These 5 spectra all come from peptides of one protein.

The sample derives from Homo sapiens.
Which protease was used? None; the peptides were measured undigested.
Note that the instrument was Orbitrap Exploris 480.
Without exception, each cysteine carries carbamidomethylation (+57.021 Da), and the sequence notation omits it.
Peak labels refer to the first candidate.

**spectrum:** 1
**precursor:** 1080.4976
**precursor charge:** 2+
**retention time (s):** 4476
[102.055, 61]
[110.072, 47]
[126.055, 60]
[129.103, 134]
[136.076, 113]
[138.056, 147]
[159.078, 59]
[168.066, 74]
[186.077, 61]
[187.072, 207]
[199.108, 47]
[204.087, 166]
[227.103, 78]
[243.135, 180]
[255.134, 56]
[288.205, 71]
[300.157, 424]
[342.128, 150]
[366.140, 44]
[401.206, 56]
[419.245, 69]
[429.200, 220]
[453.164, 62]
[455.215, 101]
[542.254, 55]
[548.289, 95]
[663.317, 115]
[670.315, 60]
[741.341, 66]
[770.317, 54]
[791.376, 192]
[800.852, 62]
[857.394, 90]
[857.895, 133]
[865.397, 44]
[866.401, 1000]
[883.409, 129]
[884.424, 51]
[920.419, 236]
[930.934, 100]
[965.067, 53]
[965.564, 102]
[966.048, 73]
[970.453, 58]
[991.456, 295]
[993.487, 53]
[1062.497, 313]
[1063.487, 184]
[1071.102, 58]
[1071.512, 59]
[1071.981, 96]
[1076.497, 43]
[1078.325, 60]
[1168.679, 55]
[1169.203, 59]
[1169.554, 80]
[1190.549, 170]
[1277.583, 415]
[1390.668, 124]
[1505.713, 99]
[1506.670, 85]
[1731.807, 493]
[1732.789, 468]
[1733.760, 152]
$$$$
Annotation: y2 +RL = 288.205 | y3 +M = 419.245 | y4 +E = 548.289 | y5 +D = 663.317 | y6 +Q = 791.376 | y7 +E = 920.419 | y8 +A = 991.456 | y9 +A = 1062.497 | y10 +Q = 1190.549 | y11 +S = 1277.583 | y12 +L = 1390.668 | y15 +PED = 1731.807 | y15^2 = 866.401 | b2 +DA = 187.072 | b3 +L = 300.157 | b4 +E = 429.200 | b7 +PED = 770.317 | b8 +L = 883.409 | y15-18^2 = 857.394 | y15-17^2 = 857.895 | b8-18 = 865.397 | a2 = 159.078 | a4 = 401.206 | parent-17^2 = 1071.981 | int EP-28 = 199.108 | int EP = 227.103 | int LE = 243.135 | int PEDL = 455.215 | immonium E = 102.055
Plausible peptides: {"DALEPEDLSQAAEQDEMRL": "99%"}

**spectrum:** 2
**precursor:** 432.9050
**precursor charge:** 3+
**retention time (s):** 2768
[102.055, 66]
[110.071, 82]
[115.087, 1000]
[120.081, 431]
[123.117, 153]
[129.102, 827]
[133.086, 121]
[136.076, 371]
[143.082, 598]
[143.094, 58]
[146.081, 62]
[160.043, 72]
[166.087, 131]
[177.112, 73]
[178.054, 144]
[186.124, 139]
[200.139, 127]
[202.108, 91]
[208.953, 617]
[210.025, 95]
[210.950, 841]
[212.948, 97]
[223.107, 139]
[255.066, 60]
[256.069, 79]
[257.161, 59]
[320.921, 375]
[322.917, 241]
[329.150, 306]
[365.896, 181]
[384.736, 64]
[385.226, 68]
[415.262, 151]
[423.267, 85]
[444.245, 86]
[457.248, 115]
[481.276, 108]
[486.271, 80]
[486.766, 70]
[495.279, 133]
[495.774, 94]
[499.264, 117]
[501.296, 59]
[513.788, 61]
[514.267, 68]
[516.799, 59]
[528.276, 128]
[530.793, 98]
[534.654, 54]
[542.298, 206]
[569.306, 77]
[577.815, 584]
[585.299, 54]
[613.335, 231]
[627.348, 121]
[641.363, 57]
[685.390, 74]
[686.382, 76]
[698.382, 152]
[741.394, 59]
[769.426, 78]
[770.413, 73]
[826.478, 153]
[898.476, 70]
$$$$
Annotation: y1 +F = 166.087 | y2 +Y = 329.150 | y3 +K = 457.248 | y4 +A = 528.276 | y5 +L = 641.363 | y6 +E = 770.413 | y7 +Q = 898.476 | y8^2 +K = 513.788 | y9^2 +G = 542.298 | y10^2 +A = 577.815 | y11^2 +A = 613.335 | b2 +AA = 143.082 | b8 = 769.426 | y10-17^2 = 569.306 | a2 = 115.087 | a3 = 186.124 | int AK = 200.139 | int KQ = 257.161 | immonium E = 102.055 | immonium F = 120.081 | immonium Y = 136.076
Plausible peptides: {"AAAGKQELAKYF": "99%"}

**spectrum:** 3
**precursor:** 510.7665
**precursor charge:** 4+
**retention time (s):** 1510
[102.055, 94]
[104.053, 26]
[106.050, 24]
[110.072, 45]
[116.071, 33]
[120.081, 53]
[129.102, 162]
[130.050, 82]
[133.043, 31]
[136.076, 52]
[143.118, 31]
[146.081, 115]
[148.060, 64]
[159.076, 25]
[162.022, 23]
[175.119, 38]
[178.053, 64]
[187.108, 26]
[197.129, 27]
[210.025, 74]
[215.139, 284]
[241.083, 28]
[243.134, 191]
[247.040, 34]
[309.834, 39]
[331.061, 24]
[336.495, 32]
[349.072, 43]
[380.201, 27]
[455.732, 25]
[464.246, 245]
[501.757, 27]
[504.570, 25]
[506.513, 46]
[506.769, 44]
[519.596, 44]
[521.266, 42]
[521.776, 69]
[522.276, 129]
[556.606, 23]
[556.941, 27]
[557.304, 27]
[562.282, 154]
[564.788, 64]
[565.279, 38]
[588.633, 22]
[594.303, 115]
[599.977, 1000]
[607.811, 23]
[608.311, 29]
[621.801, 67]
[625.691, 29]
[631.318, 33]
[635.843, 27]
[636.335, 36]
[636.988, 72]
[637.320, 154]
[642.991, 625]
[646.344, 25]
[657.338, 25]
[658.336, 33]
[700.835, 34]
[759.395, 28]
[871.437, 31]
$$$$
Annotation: y1 +R = 175.119 | y6 = 759.395 | y6^2 = 380.201 | y8^2 +PA = 464.246 | y8^3 = 309.834 | y9^2 +N = 521.266 | y10^2 +S = 564.788 | y11^2 +N = 621.801 | y13^2 +SA = 700.835 | y14^3 +R = 519.596 | y15^3 +Q = 562.282 | y16^3 +L = 599.977 | y17^3 +E = 642.991 | b2 +LE = 243.134 | y8-17^2 = 455.732 | a2 = 215.139 | parent-17^4 = 506.513 | int SA = 159.076 | immonium E = 102.055 | immonium M = 104.053 | parent-17^4 13C = 506.769
Plausible peptides: {"LELQRSANSNPAMAPRER": "99%"}

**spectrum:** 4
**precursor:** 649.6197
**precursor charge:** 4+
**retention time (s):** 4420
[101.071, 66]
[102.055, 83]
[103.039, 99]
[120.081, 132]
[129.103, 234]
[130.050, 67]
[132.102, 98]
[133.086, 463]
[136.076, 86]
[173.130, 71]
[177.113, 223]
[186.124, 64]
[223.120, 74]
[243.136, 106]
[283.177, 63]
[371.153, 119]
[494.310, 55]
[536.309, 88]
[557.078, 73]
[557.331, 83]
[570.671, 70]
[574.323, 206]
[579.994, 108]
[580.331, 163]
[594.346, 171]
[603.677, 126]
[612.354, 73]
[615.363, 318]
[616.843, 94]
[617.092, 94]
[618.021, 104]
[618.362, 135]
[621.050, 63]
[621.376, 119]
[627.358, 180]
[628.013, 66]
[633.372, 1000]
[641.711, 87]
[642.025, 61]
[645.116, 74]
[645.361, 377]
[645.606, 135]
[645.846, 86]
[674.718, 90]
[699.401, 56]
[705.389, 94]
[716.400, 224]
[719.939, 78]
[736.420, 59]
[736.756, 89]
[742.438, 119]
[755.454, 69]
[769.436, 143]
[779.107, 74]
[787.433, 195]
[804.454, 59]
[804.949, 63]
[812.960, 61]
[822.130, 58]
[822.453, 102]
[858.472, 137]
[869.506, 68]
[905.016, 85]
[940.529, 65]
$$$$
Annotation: y1 +L = 132.102 | y5 = 574.323 | y6 +A = 645.361 | y7 +A = 716.400 | y8 +A = 787.433 | y9 +A = 858.472 | y20^3 = 742.438 | b4 = 371.153 | b12^2 = 705.389 | b13^2 +K = 769.436 | b14^2 +S = 812.960 | b15^2 +L = 869.506 | b15^3 = 579.994 | b16^2 +A = 905.016 | b16^3 = 603.677 | b17^2 +A = 940.529 | b17^3 = 627.358 | b19^3 +AA = 674.718 | b21^3 +GK = 736.420 | b22^3 +Q = 779.107 | b23^3 +E = 822.130 | y2-18 = 243.136 | parent-18^4 = 645.116 | immonium Q = 101.071 | immonium E = 102.055 | immonium F = 120.081 | b15^3 13C = 580.331 | b21^3 13C = 736.756
Plausible peptides: {"APSDPRLRQFLQKSLAAAAGKQEL": "99%"}

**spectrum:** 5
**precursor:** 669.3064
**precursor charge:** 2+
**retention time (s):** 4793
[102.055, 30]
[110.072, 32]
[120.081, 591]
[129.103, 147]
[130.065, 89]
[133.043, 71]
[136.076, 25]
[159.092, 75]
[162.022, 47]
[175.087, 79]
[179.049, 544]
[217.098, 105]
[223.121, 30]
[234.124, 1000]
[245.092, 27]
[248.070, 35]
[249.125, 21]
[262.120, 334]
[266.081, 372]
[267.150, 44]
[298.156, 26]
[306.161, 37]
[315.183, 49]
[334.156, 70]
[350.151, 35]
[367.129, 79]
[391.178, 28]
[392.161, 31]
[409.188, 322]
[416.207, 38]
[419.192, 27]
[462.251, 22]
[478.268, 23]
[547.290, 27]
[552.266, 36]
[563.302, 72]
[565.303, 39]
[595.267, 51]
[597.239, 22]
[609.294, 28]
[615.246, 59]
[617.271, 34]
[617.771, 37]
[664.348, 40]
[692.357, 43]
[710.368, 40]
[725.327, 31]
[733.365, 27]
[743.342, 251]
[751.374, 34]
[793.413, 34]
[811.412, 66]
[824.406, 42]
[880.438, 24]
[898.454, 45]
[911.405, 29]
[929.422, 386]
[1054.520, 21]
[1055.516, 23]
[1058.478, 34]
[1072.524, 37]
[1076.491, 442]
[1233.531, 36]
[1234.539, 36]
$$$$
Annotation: y1 +C = 179.049 | y2 +S = 266.081 | y3 +T = 367.129 | y5 +TF = 615.246 | y6 +K = 743.342 | y7 +W = 929.422 | y8 +F = 1076.491 | b2 +NF = 262.120 | b3 +F = 409.188 | b4 +W = 595.267 | b6 +KT = 824.406 | b8 +FT = 1072.524 | y2-18 = 248.070 | y5-18 = 597.239 | y6-18 = 725.327 | y7-18 = 911.405 | y8-18 = 1058.478 | b2-17 = 245.092 | b3-18 = 391.178 | b3-17 = 392.161 | b8-18 = 1054.520 | a2 = 234.124 | int TF = 249.125 | int FW-28 = 306.161 | int WK = 315.183 | int FW = 334.156 | int FWK = 462.251 | int KTFT = 478.268 | int FWKT = 563.302 | immonium F = 120.081 | immonium C(cam) = 133.043 | immonium W = 159.092 | b8-18 13C = 1055.516
Plausible peptides: {"NFFWKTFTSC": "99%"}

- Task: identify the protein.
  Somatostatin (SST, P61278).

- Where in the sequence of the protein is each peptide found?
  APSDPRLRQFLQKSLAAAAGKQEL (25-48), AAAGKQELAKYF (41-52), DALEPEDLSQAAEQDEMRL (66-84), LELQRSANSNPAMAPRER (84-101), NFFWKTFTSC (107-116).

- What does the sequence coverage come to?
  74 of 116 residues covered (64%).